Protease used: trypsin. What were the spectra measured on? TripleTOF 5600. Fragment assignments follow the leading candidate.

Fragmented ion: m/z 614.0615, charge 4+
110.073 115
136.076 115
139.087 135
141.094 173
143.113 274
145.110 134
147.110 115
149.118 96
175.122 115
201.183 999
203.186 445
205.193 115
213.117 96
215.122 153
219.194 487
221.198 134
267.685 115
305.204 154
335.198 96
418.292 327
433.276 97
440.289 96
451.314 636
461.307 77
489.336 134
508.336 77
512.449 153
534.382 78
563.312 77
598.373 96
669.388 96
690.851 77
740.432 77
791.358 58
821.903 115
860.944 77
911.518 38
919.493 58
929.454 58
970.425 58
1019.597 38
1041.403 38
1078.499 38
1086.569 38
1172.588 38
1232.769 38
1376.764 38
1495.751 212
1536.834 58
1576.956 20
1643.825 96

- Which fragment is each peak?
  451.31 y_1 +K[+304.2054]; 669.39 y_3 +AM[+15.9949]; 335.20 y_3^2+; 740.43 y_4 +A; 418.29 b_1 +[+304.2054]-L; 489.34 b_2 +A; 690.85 b_9^2+; 1495.75 b_10 +D; 821.90 b_11^2+ +M[+15.9949]; 136.08 Y immonium

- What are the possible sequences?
  [+304.2054]-LAEQAERYDDM[+15.9949]AAAM[+15.9949]K[+304.2054]
Confidence in the match: 95%

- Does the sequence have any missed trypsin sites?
  The enzyme failed to cut after R7, giving a count of 1.

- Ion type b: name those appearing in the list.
  b1, b2, b9, b10 and b11.

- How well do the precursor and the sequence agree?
  Calc. m/z 614.0620, error -0.8 ppm.

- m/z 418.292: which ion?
  It is b_1 at m/z 418.292: the first residue (L), charge 1+.